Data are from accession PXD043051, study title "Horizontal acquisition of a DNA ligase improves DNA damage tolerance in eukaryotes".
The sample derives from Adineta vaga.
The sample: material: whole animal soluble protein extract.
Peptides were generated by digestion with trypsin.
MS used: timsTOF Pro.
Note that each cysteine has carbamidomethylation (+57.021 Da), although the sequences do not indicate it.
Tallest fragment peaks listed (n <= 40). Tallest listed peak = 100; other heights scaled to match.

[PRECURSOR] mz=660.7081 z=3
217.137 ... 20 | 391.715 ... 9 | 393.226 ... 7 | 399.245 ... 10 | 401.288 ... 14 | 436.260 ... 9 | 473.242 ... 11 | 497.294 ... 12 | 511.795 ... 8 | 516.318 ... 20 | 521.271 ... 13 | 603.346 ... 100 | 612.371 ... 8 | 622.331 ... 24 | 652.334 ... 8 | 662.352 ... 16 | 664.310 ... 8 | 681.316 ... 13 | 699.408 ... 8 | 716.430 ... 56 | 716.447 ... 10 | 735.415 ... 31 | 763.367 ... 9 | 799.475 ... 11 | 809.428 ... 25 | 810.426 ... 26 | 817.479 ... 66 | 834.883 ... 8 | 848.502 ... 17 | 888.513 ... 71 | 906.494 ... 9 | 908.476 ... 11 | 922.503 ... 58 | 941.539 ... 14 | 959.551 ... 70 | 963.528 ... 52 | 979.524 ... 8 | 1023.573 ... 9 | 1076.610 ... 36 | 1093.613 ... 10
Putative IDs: {"LKQEYFLVAATLSDIIR": 0.99}
Formula: C92H150N22O26; Theoretical neutral mass: 1979.1092 Da; Precursor error: -3.4 ppm; Backbone bonds with an ion: 10 of 16; Measured neutral mass: 1979.102 Da
Peak identities:
mz,ion
401.29,y3+
516.32,y4+
603.35,y5+
662.35,b5+
699.41,y6-NH3+
716.43,y6+
799.48,y7-H2O+
809.43,b6+
810.43,b6+ M+1
817.48,y7+
888.51,y8+
922.50,b7+
941.54,y9-H2O+
959.55,y9+